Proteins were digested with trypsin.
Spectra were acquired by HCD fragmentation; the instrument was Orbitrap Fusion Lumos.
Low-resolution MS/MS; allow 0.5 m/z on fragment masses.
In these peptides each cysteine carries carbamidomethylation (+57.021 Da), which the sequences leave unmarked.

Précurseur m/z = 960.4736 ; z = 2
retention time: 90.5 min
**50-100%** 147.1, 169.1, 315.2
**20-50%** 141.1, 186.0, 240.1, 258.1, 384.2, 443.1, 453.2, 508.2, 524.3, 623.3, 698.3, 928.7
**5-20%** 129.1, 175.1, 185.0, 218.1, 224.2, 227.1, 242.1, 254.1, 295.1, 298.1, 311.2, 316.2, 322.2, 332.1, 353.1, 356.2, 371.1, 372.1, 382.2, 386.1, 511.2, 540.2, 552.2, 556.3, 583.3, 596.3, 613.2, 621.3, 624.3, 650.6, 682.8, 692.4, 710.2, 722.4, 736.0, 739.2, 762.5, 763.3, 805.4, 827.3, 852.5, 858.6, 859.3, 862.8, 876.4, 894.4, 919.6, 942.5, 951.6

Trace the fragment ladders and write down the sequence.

The neutral mass is 1918.933 Da for the 2+ precursor at m/z 960.4736.

We read the y series from the C-terminus, starting from water plus a proton (19.018):
y1 175.1: +156.1 = R
y2 322.2: +147.1 = F
y3 508.2: +186.0 = W
y4 621.3: +113.1 = L/I
y5 722.4: +101.1 = T
y6 859.3: +136.9 = H
Delta (MH+ - last y): 1060.6 = unidentified residues

b ladder, starting at 1.007 for a proton, read from the N-terminus:
b2 186.0: +185.0 = perhaps A + N, or G + K/Q (order unknown)
b3 315.2: +129.2 = E
b4 443.1: +127.9 = K/Q
b5 556.3: +113.2 = L/I
b6 613.2: +56.9 = G

The complement of y 859.3 lies 448.4 from b 613.2: unidentified residues

Partial sequence: [185.0 Da]E(K/Q)LG[448.4 Da]HTLWFR. Mass does not tell L from I, so L stands for either.

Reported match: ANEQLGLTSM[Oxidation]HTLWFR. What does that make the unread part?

185.0 = AN (calculated 185.080)
448.4 = LTSM[Oxidation] (calculated 448.199)
The whole peptide comes to 1918.936 Da, against 1918.933 measured.

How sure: 0.99
Annotated peaks: {"y1": 175.1, "y2": 322.2, "y3": 508.2, "y4": 621.3, "y5": 722.4, "y6": 859.3, "y11²⁺": 682.8, "b2": 186.0, "b3": 315.2, "b4": 443.1, "b5": 556.3, "b6": 613.2, "b3-NH3": 298.1, "b6-NH3": 596.3, "a7": 698.3, "prec-H2O²⁺": 951.6}